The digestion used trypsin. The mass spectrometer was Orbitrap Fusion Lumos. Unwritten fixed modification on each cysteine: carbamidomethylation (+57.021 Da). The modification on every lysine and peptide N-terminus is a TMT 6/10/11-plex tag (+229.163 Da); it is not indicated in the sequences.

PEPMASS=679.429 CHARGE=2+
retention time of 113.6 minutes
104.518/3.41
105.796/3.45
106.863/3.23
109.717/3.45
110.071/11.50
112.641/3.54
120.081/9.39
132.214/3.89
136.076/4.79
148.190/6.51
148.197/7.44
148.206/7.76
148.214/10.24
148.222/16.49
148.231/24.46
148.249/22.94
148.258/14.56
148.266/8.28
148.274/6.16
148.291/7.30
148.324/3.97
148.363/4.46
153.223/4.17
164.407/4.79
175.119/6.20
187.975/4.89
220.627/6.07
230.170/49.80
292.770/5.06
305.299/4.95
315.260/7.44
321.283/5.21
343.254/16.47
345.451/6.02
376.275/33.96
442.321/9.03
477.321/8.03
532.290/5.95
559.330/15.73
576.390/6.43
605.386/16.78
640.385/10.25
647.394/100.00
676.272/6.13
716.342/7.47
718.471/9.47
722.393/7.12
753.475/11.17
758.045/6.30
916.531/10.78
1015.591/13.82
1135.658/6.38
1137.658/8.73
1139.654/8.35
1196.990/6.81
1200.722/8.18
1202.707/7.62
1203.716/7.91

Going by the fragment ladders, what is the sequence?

For precursor m/z 679.429 and charge 2+: neutral mass 1356.843 Da.

Reading the y ions from the C-terminus, with water plus a proton (19.018) as the start:
y1 376.275: +357.257 = K(+229.16)
y2 477.321: +101.046 = T
y3 640.385: +163.064 = Y
y4 753.475: +113.090 = L/I
y5 916.531: +163.056 = Y
y6 1015.591: +99.060 = V
From the final y ion to the full peptide (MH+): 342.26 = L/I with the terminal +229.16

b series read N-terminus first; origin at a proton (1.007):
b1 343.254: +342.247 = L/I with the terminal +229.16
b2 442.321: +99.067 = V
b3 605.386: +163.065 = Y
b4 718.471: +113.085 = L/I
From the final b ion to the full peptide (MH+, water subtracted): 621.37 = residues left unassigned

The match is the peptide IVYLYTK. Its calculated mass is 1356.842 Da. The mass differences alone cannot distinguish L from I.

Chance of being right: 0.99
Annotated peaks: imm Y (136.076) | tag ion (230.170) | a1 (315.260) | b1 (343.254) | y1 (376.275) | b2 (442.321) | y2 (477.321) | b3 (605.386) | y3 (640.385) | b4 (718.471) | y4 (753.475) | y5 (916.531) | y6 (1015.591)